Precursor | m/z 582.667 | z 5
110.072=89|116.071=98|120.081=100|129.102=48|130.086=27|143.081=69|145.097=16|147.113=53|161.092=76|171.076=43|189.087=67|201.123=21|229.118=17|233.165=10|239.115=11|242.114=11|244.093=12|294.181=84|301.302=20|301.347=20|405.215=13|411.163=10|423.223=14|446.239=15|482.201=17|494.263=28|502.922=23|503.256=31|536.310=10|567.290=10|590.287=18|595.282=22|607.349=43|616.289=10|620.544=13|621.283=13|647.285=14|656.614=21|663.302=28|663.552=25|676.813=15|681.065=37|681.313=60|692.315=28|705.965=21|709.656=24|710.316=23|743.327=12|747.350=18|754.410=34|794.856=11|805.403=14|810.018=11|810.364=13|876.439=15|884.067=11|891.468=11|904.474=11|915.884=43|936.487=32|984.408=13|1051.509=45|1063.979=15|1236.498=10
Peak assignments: y(1) (147.113); y(2) (294.181); y(3) (423.223); y(4) (494.263); y(5) (607.349); y(6) (754.410); y(7) (891.468); y(7)^2 (446.239); y(8)^2 (503.256); y(12)^3 (502.922); y(14)^3 (590.287); y(18)^2 (1063.979); y(18)^3 (709.656); y(19)^3 (747.350); y(23)^3 (884.067); b(2) (189.087); y(1)-H2O (129.102); y(1)-NH3 (130.086); y(3)-H2O (405.215); b(2)-H2O (171.076); b(3)-H2O (242.114); a(2) (161.092); int. TH (239.115); int. AGD (244.093); int. GDTH (411.163); H immonium (110.072); F immonium (120.081)
Sequence: STAGDTHLGGEDFDN(deam)RMVNHFIAEFK, probability 0.50; alternatively STAGDTHLGGEDFDNRMVN(deam)HFIAEFK, probability 0.35
The site of the modification is ambiguous.
Precursor neutral mass: 2908.299 Da

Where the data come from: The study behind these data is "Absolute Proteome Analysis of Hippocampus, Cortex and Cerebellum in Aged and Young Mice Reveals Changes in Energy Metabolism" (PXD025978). Origin (species): Mus musculus. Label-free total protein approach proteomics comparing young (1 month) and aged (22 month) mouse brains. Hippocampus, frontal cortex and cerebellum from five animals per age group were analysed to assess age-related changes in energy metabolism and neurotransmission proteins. Sample details: strain: C57BL/10J; extract: SDS lysate, MED FASP LysC and trypsin digest. The peptides result from digestion with trypsin. Precursors were fragmented using HCD; instrument: Q Exactive HF.